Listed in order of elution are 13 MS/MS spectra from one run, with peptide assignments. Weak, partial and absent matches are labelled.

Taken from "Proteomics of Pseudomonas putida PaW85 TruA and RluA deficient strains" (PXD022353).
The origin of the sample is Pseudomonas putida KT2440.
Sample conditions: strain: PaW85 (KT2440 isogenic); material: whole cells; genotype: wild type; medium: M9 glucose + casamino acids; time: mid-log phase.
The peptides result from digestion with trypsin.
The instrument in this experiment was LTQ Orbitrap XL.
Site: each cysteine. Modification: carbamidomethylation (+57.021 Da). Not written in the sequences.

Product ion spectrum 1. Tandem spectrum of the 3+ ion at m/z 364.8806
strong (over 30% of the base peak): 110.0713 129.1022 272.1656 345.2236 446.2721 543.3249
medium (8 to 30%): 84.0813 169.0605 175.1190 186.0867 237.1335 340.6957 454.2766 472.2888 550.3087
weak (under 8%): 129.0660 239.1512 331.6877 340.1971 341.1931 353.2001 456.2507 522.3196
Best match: GQKVHPTGIR, probability 99%
Assignments: 84.0813 = imm(K-NH3), 110.0713 = imm(H), 169.0605 = b2-NH3+, 175.1190 = y1+, 186.0867 = b2+, 237.1335 = VH internal, 272.1656 = y5++, 331.6877 = y6-H2O++, 340.6957 = y6++, 345.2236 = y3+, 446.2721 = y4+, 454.2766 = y8++, 543.3249 = y5+, 550.3087 = b5+

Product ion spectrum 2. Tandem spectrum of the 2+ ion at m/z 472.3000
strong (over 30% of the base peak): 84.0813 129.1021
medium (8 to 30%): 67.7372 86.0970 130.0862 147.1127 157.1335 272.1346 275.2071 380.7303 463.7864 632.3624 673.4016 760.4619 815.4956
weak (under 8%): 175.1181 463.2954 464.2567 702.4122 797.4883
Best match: KLQLEGKK, probability 98%
Assignments: 84.0813 = imm(K-NH3), 86.0970 = imm(L/I), 129.1021 = y1-H2O+, 130.0862 = y1-NH3+, 147.1127 = y1+, 275.2071 = y2+, 463.2954 = parent-H2O++, 463.7864 = parent-NH3++, 702.4122 = y6+, 797.4883 = b7+, 815.4956 = y7+

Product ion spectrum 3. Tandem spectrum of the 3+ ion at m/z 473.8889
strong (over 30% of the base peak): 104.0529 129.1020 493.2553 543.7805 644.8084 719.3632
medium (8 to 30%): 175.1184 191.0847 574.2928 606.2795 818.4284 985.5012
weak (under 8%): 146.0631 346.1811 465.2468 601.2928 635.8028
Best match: MSDTPGEKVEGNR, probability 99%
Assignments: 104.0529 = imm(M), 175.1184 = y1+, 191.0847 = a2+, 346.1811 = y3+, 493.2553 = y9++, 543.7805 = y10++, 574.2928 = y5+, 601.2928 = y11++, 635.8028 = y12-H2O++, 644.8084 = y12++, 985.5012 = y9+

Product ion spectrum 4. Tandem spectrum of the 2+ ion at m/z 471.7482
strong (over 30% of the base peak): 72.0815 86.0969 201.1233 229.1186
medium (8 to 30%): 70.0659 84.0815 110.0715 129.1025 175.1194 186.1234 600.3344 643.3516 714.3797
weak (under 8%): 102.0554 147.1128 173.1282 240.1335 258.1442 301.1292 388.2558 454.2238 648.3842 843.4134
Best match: VENPDLQK, probability 99%
Assignments: 70.0659 = imm(P), 72.0815 = imm(V), 84.0815 = imm(K-NH3), 86.0969 = imm(L/I), 102.0554 = imm(E), 129.1025 = y1-H2O+, 147.1128 = y1+, 201.1233 = a2+, 229.1186 = b2+, 258.1442 = y2-NH3+, 388.2558 = y3+, 600.3344 = y5+, 714.3797 = y6+, 843.4134 = y7+

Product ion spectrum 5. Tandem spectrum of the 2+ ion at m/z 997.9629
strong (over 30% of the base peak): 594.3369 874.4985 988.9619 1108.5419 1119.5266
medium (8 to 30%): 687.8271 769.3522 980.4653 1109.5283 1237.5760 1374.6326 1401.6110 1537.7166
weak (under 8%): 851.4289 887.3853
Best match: ETVQYHEGAEAADKGAYR, probability 90%
Assignments: 594.3369 = y5+, 687.8271 = y13++, 769.3522 = y14++, 851.4289 = y8+, 887.3853 = b7+, 980.4653 = y9+, 988.9619 = parent-H2O++, 1108.5419 = y11+, 1237.5760 = y12+, 1374.6326 = y13+, 1401.6110 = b13+, 1537.7166 = y14+

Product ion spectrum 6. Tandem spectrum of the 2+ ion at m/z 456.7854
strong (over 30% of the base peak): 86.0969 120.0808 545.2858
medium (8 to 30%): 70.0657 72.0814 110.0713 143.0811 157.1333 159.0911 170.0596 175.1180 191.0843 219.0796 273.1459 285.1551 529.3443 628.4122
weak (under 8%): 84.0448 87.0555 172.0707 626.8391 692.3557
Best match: NGLVILQR, probability 50%; else NGLVIIQR, probability 50%
Assignments, assuming the first: 72.0814 = imm(V), 84.0448 = imm(Q-NH3), 86.0969 = imm(L/I), 87.0555 = a1+, 172.0707 = b2+, 175.1180 = y1+, 285.1551 = b3+, 529.3443 = y4+, 628.4122 = y5+

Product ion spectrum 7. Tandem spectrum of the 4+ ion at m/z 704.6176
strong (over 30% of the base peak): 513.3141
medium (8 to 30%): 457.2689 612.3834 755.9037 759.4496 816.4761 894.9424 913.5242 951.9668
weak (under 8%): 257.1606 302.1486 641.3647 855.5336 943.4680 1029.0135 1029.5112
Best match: KRAELLNAQSGINDYDNPGFVPLQR, probability 90%
Assignments: 257.1606 = y4++, 302.1486 = PGF internal, 457.2689 = y8++, 513.3141 = y4+, 612.3834 = y5+, 641.3647 = b12++, 755.9037 = b14++, 759.4496 = y6+, 816.4761 = y7+, 894.9424 = b16++, 913.5242 = y8+, 943.4680 = b17-NH3++, 951.9668 = b17++, 1029.0135 = b19++

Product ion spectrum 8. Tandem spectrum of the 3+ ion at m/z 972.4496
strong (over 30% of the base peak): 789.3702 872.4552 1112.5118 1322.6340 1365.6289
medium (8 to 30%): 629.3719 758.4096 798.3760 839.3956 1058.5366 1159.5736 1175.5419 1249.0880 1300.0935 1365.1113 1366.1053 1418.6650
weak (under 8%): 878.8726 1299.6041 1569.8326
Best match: SVMTFGVSHHLDADGSDTWNENGLVAR, probability 90%
Assignments: 629.3719 = y6+, 758.4096 = y7+, 872.4552 = y8+, 878.8726 = b17++, 1058.5366 = y9+, 1159.5736 = y10+, 1175.5419 = y22++, 1249.0880 = y23++, 1299.6041 = y24++, 1365.1113 = y25++, 1418.6650 = y13+

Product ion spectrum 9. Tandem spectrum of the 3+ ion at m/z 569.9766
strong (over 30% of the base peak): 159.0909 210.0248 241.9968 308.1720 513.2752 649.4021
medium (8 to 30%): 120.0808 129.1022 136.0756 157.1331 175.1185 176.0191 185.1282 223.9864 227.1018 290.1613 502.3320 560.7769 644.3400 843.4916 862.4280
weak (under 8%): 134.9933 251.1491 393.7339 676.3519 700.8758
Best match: GLHLTDEVGHFILTR, probability 99%
Assignments: 120.0808 = imm(F), 175.1185 = y1+, 290.1613 = b3-H2O+, 308.1720 = b3+, 393.7339 = y6++, 502.3320 = y4+, 513.2752 = y13+++, 644.3400 = y11++, 649.4021 = y5+, 700.8758 = y12++, 843.4916 = y7+

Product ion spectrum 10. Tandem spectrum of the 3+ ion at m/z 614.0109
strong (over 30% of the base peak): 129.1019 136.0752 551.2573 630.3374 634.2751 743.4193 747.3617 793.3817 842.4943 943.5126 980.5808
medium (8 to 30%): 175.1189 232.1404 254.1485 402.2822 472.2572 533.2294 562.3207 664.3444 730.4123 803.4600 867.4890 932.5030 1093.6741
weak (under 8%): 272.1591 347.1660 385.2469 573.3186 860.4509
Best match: KLDAQTPLLLITADDGR, probability 99%
Assignments: 175.1189 = y1+, 232.1404 = y2+, 347.1660 = y3+, 533.2294 = y5+, 634.2751 = y6+, 747.3617 = y7+, 860.4509 = y8+, 867.4890 = b8+, 980.5808 = b9+, 1093.6741 = b10+

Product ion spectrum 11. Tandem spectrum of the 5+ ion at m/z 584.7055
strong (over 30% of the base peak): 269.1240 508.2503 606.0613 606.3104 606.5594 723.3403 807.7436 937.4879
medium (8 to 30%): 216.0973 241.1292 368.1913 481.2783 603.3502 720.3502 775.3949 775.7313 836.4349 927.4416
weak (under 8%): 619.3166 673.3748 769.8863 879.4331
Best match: GGTAVIPGLATKWEVSDDGKTYTFHLR, probability 90%
Assignments: 216.0973 = b3+, 269.1240 = b4-H2O+, 368.1913 = b5-H2O+, 481.2783 = b6-H2O+, 619.3166 = y10++, 673.3748 = y5+, 720.3502 = y12++, 769.8863 = y13++, 775.3949 = y20+++, 775.7313 = y20+++ M+1, 807.7436 = y21+++, 836.4349 = y6+, 927.4416 = y15++, 937.4879 = y7+

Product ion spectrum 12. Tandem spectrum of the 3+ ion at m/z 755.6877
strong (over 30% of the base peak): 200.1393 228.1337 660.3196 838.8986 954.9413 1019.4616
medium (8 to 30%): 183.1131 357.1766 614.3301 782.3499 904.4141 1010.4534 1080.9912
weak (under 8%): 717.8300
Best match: NLETMIEDGTFREDLYYR, probability 90%
Assignments: 200.1393 = a2+, 228.1337 = b2+, 357.1766 = b3+, 614.3301 = y4+, 660.3196 = y10++, 717.8300 = y11++, 782.3499 = y12++, 838.8986 = y13++, 904.4141 = y14++, 954.9413 = y15++, 1010.4534 = y16-H2O++, 1019.4616 = y16++

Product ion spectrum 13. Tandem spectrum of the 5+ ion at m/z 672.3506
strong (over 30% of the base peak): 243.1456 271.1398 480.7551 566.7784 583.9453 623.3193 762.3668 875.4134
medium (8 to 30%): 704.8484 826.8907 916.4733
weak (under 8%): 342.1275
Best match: GGGVVLEPIMKVEVVTPEDYLGDVMGDLNRR, probability 90%
Assignments: 243.1456 = a4+, 271.1398 = b4+, 342.1275 = PED internal, 480.7551 = y8++, 566.7784 = y10++, 583.9453 = y15+++, 623.3193 = y11++, 704.8484 = y12++, 762.3668 = y13++, 826.8907 = y14++, 875.4134 = y15++